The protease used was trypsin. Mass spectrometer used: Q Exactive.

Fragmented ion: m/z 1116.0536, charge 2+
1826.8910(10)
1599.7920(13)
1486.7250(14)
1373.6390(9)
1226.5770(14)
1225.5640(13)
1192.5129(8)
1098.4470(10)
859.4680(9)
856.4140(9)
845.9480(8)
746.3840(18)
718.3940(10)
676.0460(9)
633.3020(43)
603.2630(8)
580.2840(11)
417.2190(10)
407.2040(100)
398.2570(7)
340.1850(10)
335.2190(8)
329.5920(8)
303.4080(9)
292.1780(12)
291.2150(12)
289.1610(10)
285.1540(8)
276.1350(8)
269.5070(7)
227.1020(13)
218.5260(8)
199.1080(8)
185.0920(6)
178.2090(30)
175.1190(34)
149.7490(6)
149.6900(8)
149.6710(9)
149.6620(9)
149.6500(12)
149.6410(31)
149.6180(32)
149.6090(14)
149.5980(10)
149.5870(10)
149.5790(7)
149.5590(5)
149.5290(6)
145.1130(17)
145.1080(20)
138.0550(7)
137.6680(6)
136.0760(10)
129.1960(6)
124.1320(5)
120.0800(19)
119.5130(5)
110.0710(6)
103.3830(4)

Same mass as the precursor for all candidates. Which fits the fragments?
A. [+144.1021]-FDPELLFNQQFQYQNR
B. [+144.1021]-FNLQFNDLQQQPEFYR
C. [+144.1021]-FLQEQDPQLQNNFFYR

[+144.1021]-FDPELLFNQQFQYQNR, listed as A.

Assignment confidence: 0.99
Explained peaks: 175.12 [y1], 289.16 [y2], 417.22 [y3], 580.28 [y4], 1225.56 [y9], 292.18 [b1], 407.20 [b2], 633.30 [b4], 746.38 [b5], 859.47 [b6], 718.39 [a5], 340.19 [internal-PEL], 120.08 [Imm-F], 136.08 [Imm-Y], 145.11 [intact tag], 1226.58 [y9 iso1]